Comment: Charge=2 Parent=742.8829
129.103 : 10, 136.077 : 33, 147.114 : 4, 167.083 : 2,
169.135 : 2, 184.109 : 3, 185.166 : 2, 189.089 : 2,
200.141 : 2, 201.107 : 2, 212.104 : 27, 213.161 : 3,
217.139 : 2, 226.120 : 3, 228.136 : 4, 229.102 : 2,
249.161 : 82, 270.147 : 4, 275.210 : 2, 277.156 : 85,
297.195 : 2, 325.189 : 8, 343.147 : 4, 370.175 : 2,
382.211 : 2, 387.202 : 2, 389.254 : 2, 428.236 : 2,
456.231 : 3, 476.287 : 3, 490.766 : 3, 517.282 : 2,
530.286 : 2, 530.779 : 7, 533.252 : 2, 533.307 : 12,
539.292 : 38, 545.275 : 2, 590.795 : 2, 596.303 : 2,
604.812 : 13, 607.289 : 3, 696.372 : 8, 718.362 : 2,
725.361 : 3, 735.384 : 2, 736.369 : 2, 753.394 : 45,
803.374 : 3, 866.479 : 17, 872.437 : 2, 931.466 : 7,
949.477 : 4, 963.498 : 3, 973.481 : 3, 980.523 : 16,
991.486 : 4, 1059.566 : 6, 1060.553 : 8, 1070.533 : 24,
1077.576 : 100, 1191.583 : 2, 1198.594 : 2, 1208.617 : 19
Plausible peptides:
  YLMPNIGYGSNKK: confident, 99%
Molecular formula: C67H105N17O19S; Matched intensity: 87%; Bonds covered: 11 of 12; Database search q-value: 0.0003; Protein: 60S ribosomal protein L32 (LOC113505587, A0A7E5WVI9); Position in protein: 52-64; Residues whose order the peaks leave open: Y1-L2
Matched peaks:
129.103 : 10 (y(1)-H2O), 136.077 : 33 (imm. Y), 147.114 : 4 (y(1)), 167.083 : 2 (?),
169.135 : 2 (?), 184.109 : 3 (int. PN-CO), 185.166 : 2 (?), 189.089 : 2 (?),
200.141 : 2 (int. NI-CO), 201.107 : 2 (int. MP-CO), 212.104 : 27 (int. PN), 213.161 : 3 (?),
217.139 : 2 (?), 226.120 : 3 (?), 228.136 : 4 (int. NI), 229.102 : 2 (int. MP),
249.161 : 82 (a(2)), 270.147 : 4 (?), 275.210 : 2 (y(2)), 277.156 : 85 (b(2)),
297.195 : 2 (?), 325.189 : 8 (int. PNI), 343.147 : 4 (int. MPN), 370.175 : 2 (?),
382.211 : 2 (int. PNIG), 387.202 : 2 (int. GSNK), 389.254 : 2 (y(3)), 428.236 : 2 (?),
456.231 : 3 (int. LMPN), 476.287 : 3 (y(4)), 490.766 : 3 (y(9)²⁺), 517.282 : 2 (?),
530.286 : 2 (y(10)-H2O²⁺), 530.779 : 7 (y(10)-NH3²⁺), 533.252 : 2 (?), 533.307 : 12 (y(5)),
539.292 : 38 (y(10)²⁺), 545.275 : 2 (int. PNIGY), 590.795 : 2 (?), 596.303 : 2 (y(11)-NH3²⁺),
604.812 : 13 (y(11)²⁺), 607.289 : 3 (?), 696.372 : 8 (y(6)), 718.362 : 2 (?),
725.361 : 3 (?), 735.384 : 2 (y(7)-H2O), 736.369 : 2 (y(7)-NH3), 753.394 : 45 (y(7)),
803.374 : 3 (?), 866.479 : 17 (y(8)), 872.437 : 2 (?), 931.466 : 7 (?),
949.477 : 4 (?), 963.498 : 3 (y(9)-NH3), 973.481 : 3 (?), 980.523 : 16 (y(9)),
991.486 : 4 (b(9)-H2O), 1059.566 : 6 (y(10)-H2O), 1060.553 : 8 (y(10)-NH3), 1070.533 : 24 (?),
1077.576 : 100 (y(10)), 1191.583 : 2 (y(11)-NH3), 1198.594 : 2 (?), 1208.617 : 19 (y(11))

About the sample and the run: The sample was prepared from Trichoplusia ni. Recorded for this sample: strain: High Five cells; material: purified recombinant human UBR4/KCMF1/CALM1 complex with copurified insect proteins; extract: HisTrap affinity and size-exclusion purification. Protein digestion was performed with trypsin. Spectra from Orbitrap Exploris 480, fragmentation method HCD.